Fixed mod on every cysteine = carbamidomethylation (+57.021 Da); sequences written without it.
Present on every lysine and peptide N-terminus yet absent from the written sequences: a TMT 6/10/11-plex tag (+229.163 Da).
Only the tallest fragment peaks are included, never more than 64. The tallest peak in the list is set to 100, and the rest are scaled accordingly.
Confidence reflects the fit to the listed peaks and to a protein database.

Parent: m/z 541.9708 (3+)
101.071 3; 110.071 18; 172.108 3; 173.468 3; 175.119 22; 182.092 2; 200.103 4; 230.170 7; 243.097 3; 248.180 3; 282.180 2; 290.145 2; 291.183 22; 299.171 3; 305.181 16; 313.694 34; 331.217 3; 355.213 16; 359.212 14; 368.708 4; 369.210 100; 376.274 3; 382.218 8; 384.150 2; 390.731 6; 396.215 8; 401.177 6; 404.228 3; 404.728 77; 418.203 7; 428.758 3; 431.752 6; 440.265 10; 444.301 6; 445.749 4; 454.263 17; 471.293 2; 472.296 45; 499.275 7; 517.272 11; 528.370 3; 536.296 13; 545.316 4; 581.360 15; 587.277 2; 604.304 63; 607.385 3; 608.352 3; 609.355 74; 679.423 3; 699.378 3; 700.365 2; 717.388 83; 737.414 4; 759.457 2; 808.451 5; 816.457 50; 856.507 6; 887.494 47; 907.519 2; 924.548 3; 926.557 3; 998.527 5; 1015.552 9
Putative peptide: ELHQAVLSVQDR (99%)
PTMs: only the fixed ones; Chemical formula: C67[13C]4H119N20[15N]O22; Share of listed intensity explained: 83%; Bond coverage: 11 of 11; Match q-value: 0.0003; Protein's organism: Chaetomium thermophilum; Neutral mass: 1622.891 Da
Annotation:
  175.119 y1
  290.145 y2
  418.203 y3
  517.272 y4
  604.304 y5
  717.388 y6
  816.457 y7
  887.494 y8
  1015.552 y9
  359.212 b1
  472.296 b2
  609.355 b3
  305.181 b3++
  737.414 b4
  369.210 b4++
  808.451 b5
  404.728 b5++
  907.519 b6
  454.263 b6++
  401.177 y3-NH3
  587.277 y5-NH3
  699.378 y6-H2O
  700.365 y6-NH3
  998.527 y9-NH3
  499.275 y9-H2O++
  396.215 b5-NH3++
  445.749 b6-NH3++
  545.316 b8-H2O++
  331.217 a1
  444.301 a2
  581.360 a3
  536.296 prec-NH3+++
  172.108 QA-CO internal
  200.103 QA internal
  299.171 QAV internal
  101.071 Imm-Q
  110.071 Imm-H
  230.170 tag ion

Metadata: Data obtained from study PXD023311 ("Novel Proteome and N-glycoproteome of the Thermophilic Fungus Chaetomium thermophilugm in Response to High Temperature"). Biological source: Thermochaetoides thermophila. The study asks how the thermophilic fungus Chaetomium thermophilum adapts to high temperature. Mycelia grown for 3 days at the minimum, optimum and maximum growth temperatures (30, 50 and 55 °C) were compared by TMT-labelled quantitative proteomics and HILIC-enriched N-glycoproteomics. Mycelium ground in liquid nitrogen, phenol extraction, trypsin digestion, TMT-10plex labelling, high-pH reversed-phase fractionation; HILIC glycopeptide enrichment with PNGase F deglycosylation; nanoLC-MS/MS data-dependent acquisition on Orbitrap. Experimental condition: strain: CGMCC 3.17990; material: mycelium; medium: CCM medium; time: 3 days growth; temperature: 30, 50 and 55 °C mixed in one TMT set; fraction: 18. Protease: trypsin. Fragmentation by HCD; spectra measured on Q Exactive Plus.